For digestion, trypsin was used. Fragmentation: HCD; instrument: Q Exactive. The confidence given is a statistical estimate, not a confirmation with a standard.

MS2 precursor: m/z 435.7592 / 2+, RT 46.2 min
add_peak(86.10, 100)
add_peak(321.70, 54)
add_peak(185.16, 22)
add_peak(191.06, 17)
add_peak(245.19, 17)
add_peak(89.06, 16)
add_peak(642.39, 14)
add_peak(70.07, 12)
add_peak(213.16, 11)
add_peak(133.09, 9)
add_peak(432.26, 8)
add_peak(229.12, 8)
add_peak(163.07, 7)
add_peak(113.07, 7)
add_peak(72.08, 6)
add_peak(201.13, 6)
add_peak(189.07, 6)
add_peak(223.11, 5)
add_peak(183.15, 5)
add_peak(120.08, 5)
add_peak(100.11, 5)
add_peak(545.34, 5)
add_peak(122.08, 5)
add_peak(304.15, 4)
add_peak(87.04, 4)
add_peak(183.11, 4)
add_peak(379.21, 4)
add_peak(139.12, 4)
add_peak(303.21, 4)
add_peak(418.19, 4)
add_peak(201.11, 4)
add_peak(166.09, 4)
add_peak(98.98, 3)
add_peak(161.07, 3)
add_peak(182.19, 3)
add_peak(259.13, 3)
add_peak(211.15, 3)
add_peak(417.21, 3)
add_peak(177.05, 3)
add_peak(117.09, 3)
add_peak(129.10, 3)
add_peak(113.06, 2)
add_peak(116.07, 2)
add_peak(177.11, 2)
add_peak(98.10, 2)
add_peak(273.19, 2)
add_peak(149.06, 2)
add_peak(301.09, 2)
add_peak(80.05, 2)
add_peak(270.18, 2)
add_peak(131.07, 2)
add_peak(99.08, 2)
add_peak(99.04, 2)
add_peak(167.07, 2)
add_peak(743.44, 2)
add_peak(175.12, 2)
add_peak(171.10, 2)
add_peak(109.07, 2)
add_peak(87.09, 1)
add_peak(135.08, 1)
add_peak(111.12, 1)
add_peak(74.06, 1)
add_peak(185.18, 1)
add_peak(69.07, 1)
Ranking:
#1 LDPIEKR (prob. 0.90)
Modifications: none; Elemental formula: C38H67N11O12; Monoisotopic mass: 869.4971 Da; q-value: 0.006; Order taken from the database: none
Marked peaks: {"175.12": "y1", "303.21": "y2", "432.26": "y3", "545.34": "y4", "642.39": "y5", "321.70": "y5(2+)", "379.21": "y6(2+)", "229.12": "b2", "183.15": "int PI-CO", "211.15": "int PI", "70.07": "immonium P", "86.10": "immonium L/I"}